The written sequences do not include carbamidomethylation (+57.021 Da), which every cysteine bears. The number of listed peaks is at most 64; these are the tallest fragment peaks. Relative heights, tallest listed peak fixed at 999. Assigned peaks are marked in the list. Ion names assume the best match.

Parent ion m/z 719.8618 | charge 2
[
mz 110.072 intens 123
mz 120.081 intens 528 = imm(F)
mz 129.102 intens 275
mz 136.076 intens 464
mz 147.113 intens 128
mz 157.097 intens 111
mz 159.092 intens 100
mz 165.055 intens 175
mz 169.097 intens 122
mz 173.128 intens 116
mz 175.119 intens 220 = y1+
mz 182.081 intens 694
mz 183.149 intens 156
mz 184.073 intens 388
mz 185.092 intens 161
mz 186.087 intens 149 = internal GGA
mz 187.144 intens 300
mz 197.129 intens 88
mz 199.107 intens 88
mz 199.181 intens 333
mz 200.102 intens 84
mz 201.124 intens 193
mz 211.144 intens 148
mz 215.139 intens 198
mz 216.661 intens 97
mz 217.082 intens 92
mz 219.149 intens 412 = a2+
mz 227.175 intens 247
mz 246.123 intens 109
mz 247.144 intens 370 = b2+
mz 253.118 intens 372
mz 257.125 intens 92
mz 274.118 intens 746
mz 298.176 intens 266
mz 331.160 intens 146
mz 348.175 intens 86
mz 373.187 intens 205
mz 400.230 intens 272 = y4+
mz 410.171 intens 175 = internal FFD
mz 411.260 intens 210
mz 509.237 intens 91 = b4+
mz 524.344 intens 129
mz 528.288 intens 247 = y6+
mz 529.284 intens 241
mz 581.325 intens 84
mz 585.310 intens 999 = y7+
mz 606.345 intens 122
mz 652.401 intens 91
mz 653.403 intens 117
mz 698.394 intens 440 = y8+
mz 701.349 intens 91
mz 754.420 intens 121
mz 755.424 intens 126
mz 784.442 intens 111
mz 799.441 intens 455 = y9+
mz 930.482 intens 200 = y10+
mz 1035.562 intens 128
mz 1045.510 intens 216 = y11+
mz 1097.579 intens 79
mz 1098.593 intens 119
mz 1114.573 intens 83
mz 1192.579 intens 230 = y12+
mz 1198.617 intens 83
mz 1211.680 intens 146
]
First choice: VFFDMTIGGAPAGR
Probability: 99%
Lower-ranked matches: none
Mods: none | Molecular formula: C65H99N17O18S | Precursor error: +1.1 ppm | Share of listed intensity explained: 36% | Cleavages seen: 9 of 13 | Protein match: Peptidyl-prolyl cis-trans isomerase D (A0A0F7SIT2) | Species: Phaffia rhodozyma | Residues whose order the peaks leave open: V1-F2, G9-A10, P11-G13

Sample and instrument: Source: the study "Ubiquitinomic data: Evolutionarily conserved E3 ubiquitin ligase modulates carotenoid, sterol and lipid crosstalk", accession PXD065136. The material is from Phaffia rhodozyma. Conditions of this sample: strain: CBS 6938; genotype: wild type; material: cells; time: 12 h culture; extract: K-ε-GG ubiquitin remnant peptide enrichment. Digestion of the proteins employed trypsin. The measurements used Q Exactive HF-X as the mass spectrometer and HCD for fragmentation.